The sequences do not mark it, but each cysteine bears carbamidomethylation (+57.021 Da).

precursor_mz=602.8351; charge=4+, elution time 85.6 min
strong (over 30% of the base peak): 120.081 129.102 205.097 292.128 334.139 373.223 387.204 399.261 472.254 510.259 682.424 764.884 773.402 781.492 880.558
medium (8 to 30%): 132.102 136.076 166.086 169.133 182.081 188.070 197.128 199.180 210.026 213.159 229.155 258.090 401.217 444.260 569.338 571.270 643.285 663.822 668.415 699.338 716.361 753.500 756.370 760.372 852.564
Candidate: IDRALIVVPCAEGKIPEESKAL
Confidence: 0.90
Other candidates: none
Modifications: only the fixed ones
Chemical formula: C106H182N28O33S
Theoretical neutral mass: 2407.3145 Da
Error: -1.3 ppm
Bond coverage: 7 of 21
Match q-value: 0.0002
Stretches of unproven order: I1-L5, C10-I15, P16-A21
Fragment annotation: y1 132.102, y7(2+) 387.204, y14(3+) 510.259, b5 569.338, int. PEESK 571.270, int. PCAEGK 643.285, b6 682.424, y13(2+) 716.361, a7 753.500, y7-NH3 756.370, y14(2+) 764.884, y7 773.402, b7 781.492, a8 852.564, b8 880.558

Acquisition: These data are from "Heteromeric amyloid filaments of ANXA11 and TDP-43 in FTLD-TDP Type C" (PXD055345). The sample was prepared from Homo sapiens. Sample details: material: prefrontal cortex, sarkosyl-insoluble filament extract; clinical group: FTLD-TDP type C; extract: sarkosyl-insoluble, chymotrypsin digest; fraction: 4. Enzyme: chymotrypsin. The spectra come from Q Exactive Plus, and fragmentation was by HCD.